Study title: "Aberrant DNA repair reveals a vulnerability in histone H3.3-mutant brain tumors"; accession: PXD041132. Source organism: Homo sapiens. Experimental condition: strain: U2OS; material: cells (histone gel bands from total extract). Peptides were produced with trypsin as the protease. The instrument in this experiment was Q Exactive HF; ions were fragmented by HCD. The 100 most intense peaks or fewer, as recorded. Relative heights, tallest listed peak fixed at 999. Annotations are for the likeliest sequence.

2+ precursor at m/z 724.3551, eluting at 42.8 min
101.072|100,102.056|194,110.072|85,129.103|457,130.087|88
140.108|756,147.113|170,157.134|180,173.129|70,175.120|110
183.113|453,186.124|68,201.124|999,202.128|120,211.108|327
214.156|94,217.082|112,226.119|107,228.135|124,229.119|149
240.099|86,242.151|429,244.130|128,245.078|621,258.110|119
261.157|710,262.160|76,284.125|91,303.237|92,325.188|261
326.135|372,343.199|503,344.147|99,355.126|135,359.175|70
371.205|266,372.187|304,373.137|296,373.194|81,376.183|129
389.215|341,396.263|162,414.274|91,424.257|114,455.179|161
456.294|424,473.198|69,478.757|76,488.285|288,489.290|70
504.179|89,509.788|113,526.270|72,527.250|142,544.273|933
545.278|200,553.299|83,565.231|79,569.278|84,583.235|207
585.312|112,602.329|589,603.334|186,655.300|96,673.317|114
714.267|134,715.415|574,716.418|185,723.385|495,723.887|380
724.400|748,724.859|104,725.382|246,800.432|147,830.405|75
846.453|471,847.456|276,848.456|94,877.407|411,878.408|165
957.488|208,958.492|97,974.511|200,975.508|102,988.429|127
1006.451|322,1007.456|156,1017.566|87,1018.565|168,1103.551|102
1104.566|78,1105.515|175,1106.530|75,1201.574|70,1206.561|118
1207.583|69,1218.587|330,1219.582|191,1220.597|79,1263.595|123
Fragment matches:
m/z 102.056: immonium E
m/z 129.103: y1-18
m/z 130.087: y1-17
m/z 147.113: y1
m/z 157.134: a1
m/z 214.156: a2
m/z 242.151: b2
m/z 244.130: y2-17
m/z 261.157: y2
m/z 262.160: y2 13C
m/z 284.125: PAD internal
m/z 325.188: b3-18
m/z 343.199: b3
m/z 376.183: y3
m/z 424.257: b4-18
m/z 527.250: y5-17
m/z 544.273: y5
m/z 545.278: y5 13C
m/z 553.299: b5-18
m/z 655.300: y6-18
m/z 673.317: y6
m/z 877.407: y8
m/z 878.408: y8 13C
m/z 1006.451: y9
m/z 1007.456: y9 13C
m/z 1105.515: y10
m/z 1206.561: y11
m/z 1263.595: y12
Sequence: K[+56.0262]GTVEGFEPADNK 90%
Modified residues: propionylation on K1
Monoisotopic mass: 1446.6991 Da
Error: -2.4 ppm
Backbone bonds with an ion: 10 of 12
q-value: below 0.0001
Source protein: Signal recognition particle 14 kDa protein (SRP14, P37108)
Species: Homo sapiens
Neutral mass: 1446.696 Da
Looks chimeric with: EVDEQMLNVQNK (2+, m/z 723.85): b2 229.119, b3 344.147, y3 389.215, y4 488.285, y5 602.329, y6 715.415, y7 846.453, y8 974.511, y9 1103.551, y10 1218.587